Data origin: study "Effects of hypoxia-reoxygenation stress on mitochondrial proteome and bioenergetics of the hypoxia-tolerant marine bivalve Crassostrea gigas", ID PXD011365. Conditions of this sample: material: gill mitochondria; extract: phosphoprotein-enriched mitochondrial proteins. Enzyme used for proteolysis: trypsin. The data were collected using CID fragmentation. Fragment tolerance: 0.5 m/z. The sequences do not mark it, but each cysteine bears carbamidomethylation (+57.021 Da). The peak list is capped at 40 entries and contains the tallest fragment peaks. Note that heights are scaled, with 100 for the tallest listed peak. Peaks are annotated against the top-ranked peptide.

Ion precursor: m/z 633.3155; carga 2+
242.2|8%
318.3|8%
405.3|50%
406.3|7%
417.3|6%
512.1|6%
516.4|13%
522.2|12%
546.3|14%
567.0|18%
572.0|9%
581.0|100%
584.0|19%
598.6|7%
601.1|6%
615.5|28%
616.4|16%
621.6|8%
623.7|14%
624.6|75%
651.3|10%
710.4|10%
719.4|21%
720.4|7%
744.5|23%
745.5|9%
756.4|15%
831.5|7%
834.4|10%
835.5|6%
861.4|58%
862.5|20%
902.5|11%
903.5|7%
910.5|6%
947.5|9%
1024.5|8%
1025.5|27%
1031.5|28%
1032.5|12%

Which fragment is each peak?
[(522.2, "y5"), (651.3, "y6 +E"), (861.4, "y8 +PI"), (1024.5, "y9 +Y"), (242.2, "b2 +KL"), (405.3, "b3 +Y"), (615.5, "b5 +PI"), (744.5, "b6 +E"), (831.5, "b7 +S"), (902.5, "b8 +A"), (1031.5, "b9 +E"), (516.4, "b9++"), (581.0, "b10++ +E"), (417.3, "y4-H2O"), (624.6, "prec-H2O++"), (406.3, "b3 M+1"), (745.5, "b6 M+1"), (862.5, "y8 M+1"), (903.5, "b8 M+1"), (1032.5, "b9 M+1")]

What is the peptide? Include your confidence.
KLYPIESAEES (near certain, 99%)

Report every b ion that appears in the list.
b2, b3, b5, b6, b7, b8, b9 and b10.

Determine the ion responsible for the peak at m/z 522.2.
The identity of the m/z 522.2 peak is y5: the last 5 residues (SAEES), charge 1+.

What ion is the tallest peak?
m/z: 581.0 | Ion: b10++ | Description: the first 10 residues (KLYPIESAEE), charge 2+